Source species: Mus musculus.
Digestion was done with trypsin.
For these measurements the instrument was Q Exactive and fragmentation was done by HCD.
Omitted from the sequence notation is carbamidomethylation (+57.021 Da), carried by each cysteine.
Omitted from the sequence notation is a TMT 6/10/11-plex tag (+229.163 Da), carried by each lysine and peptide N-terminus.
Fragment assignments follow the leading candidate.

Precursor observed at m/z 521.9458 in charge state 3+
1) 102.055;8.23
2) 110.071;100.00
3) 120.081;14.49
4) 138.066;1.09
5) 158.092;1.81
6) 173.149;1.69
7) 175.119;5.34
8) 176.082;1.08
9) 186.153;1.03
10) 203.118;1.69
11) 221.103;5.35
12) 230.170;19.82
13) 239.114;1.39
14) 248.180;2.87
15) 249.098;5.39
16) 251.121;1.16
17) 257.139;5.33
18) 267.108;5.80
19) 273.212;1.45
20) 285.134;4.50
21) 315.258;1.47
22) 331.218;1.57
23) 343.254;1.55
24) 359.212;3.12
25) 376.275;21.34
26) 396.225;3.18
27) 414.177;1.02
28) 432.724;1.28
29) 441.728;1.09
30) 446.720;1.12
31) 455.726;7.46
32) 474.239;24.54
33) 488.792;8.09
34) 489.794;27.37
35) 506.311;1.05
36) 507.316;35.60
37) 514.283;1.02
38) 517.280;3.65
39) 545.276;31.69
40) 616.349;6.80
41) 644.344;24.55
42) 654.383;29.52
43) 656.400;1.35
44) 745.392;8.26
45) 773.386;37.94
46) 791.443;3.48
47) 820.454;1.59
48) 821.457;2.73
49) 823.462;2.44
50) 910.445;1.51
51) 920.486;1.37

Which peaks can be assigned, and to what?
imm. E (102.055) | imm. H (110.071) | imm. F (120.081) | cleaved tag (230.170) | internal-EH-CO (239.114) | internal-EH-H2O (249.098) | internal-HF-CO (257.139) | internal-EH (267.108) | internal-HF (285.134) | a1 (331.218) | b1 (359.212) | y1 (376.275) | y4^2 (396.225) | internal-EHF (414.177) | b6-H2O^2 (446.720) | b6^2 (455.726) | b2 (474.239) | y2 (507.316) | a3 (517.280) | b3 (545.276) | a4 (616.349) | b4 (644.344) | y3 (654.383) | a5 (745.392) | b5 (773.386) | y4 (791.443) | b6 (910.445) | y5 (920.486)

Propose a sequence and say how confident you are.
EDAVEHFMK 99%